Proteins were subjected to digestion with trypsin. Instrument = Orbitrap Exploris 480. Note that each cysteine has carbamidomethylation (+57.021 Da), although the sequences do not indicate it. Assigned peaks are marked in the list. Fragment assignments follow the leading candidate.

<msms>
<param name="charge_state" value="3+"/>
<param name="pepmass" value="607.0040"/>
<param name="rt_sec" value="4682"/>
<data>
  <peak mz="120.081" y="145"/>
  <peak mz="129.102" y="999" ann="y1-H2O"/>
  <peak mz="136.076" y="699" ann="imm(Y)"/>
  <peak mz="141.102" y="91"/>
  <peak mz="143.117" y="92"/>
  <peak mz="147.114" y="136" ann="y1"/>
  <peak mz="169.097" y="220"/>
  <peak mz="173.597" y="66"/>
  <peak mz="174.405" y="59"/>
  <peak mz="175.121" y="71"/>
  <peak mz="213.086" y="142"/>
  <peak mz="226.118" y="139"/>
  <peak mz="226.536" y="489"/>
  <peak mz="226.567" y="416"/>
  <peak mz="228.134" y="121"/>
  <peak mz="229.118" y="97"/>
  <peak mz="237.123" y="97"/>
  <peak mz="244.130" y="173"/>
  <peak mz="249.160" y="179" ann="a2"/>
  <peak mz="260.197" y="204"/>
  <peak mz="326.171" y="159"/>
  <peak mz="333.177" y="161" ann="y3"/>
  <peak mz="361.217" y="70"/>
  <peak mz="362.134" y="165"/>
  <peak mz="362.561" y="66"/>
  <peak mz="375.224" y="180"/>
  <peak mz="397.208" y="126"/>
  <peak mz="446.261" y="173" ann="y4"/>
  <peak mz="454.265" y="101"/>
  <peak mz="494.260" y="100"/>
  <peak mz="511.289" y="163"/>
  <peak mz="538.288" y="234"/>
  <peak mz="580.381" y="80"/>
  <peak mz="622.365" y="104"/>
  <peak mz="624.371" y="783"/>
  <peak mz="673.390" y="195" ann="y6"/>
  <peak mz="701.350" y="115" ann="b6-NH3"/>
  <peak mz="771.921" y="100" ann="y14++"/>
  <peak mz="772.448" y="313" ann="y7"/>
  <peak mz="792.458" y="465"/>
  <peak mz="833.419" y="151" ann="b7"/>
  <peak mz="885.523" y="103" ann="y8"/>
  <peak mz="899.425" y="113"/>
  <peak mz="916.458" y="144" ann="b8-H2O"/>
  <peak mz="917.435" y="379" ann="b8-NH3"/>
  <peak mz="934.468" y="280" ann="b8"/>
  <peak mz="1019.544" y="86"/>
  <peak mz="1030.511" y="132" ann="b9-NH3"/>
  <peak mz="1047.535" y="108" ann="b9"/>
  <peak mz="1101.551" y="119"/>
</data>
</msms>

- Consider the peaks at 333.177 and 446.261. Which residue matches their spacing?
  The difference is 113.084, which corresponds to leucine or isoleucine (L/I), residue mass 113.084.

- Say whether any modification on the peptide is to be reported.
  No reportable modification.

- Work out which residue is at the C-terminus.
  K, lysine.

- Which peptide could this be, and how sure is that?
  {"YIGRLDDTLVQVLGEK": "almost certain, 99%"}
Further peaks fit a co-eluting peptide: GLKPDIPALDTYYDKL/3 at m/z 607.99, with 260.197 (y2), 375.224 (y3), 511.289 (b5), 538.288 (y4), 624.371 (b6), 792.458 (b8), 1101.551 (y9)